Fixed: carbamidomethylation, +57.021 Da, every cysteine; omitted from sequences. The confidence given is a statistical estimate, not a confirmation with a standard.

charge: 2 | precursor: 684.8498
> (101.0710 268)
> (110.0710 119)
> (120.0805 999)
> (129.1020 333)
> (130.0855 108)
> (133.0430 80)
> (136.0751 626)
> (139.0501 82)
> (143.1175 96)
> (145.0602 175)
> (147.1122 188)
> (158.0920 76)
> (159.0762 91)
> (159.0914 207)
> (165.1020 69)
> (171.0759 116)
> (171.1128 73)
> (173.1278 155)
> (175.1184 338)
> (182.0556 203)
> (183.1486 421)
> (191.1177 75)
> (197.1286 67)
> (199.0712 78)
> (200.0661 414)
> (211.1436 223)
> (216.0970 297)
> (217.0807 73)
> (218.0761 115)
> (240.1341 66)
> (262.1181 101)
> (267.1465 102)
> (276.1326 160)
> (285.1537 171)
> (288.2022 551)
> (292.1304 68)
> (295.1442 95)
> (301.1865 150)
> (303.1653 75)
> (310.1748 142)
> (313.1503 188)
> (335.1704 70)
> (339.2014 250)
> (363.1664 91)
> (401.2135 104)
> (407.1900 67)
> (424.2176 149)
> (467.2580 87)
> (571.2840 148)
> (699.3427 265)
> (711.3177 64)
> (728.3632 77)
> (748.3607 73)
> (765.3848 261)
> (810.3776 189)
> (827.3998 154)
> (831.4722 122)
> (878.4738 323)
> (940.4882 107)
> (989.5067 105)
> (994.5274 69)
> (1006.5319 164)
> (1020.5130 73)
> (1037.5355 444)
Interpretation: SGAFQINTFDLR
Est. probability: 99%
Runners-up: n/a
Modified residues: none; Formula: C61H93N17O19; Theoretical neutral mass: 1367.6834 Da; Explained intensity: 34%; Protein's organism: Homo sapiens; Measured neutral mass: 1367.685 Da; Residues whose order the peaks leave open: S1-G2, N7-D10
Fragment matches: 101.0710 [Imm-Q] | 120.0805 [Imm-F] | 145.0602 [b2] | 158.0920 [y1-17] | 175.1184 [y1] | 216.0970 [b3] | 276.1326 [internal GAF] | 288.2022 [y2] | 335.1704 [a4] | 363.1664 [b4] | 748.3607 [y6-17] | 765.3848 [y6] | 878.4738 [y7] | 989.5067 [y8-17] | 1006.5319 [y8]

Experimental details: The study's record names Mycobacterium tuberculosis and Homo sapiens. Sample details: extract: FASP tryptic digest. Protease used: trypsin. Spectra from Q Exactive, fragmentation method HCD.